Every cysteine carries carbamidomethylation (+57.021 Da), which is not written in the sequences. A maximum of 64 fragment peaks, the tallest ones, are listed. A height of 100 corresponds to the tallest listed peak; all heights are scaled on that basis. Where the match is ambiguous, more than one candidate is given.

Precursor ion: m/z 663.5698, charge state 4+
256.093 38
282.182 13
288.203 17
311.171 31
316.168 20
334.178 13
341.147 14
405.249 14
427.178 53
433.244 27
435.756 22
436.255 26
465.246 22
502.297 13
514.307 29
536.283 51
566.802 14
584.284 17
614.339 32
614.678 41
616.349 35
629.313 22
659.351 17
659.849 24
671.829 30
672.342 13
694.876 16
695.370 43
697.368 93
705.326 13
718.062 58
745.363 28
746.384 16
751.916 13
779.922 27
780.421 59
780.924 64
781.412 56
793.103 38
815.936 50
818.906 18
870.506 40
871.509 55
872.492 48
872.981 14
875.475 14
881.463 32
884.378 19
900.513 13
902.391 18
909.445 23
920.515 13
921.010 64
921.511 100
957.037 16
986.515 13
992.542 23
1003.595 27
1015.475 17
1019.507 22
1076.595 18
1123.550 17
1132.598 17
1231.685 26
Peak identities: 584.284 [y10-NH3++] | 671.829 [y12++] | 745.363 [y13++] | 818.906 [y14++] | 884.378 [b8-H2O+] | 902.391 [b8+] | 920.515 [y8-H2O+] | 921.511 [y8-NH3+] | 1015.475 [b9+]
Putative IDs:
#1 VREEDDASLFFSAMDGVQQLTHR - 60%
Observed mass: 2650.250 Da

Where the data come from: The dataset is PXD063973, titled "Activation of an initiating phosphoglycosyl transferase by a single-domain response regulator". The sample under study is from Myxococcus xanthus DK 1622. The study asks how the phosphorylated single-domain response regulator EpsW activates exopolysaccharide biosynthesis in Myxococcus xanthus. It compares whole-cell proteomes of an epsW deletion mutant and wild type, and uses MiniTurbo proximity labelling (mTurbo-EpsW versus an sfGFP-mTurbo control) in wild type, difE and difD difG mutant backgrounds to find EpsW interaction partners. Recorded for this sample: strain: DK1622 background; material: cells. The proteins had been digested by trypsin. Mass spectrometer: Orbitrap Exploris 480. Fragmentation method: HCD.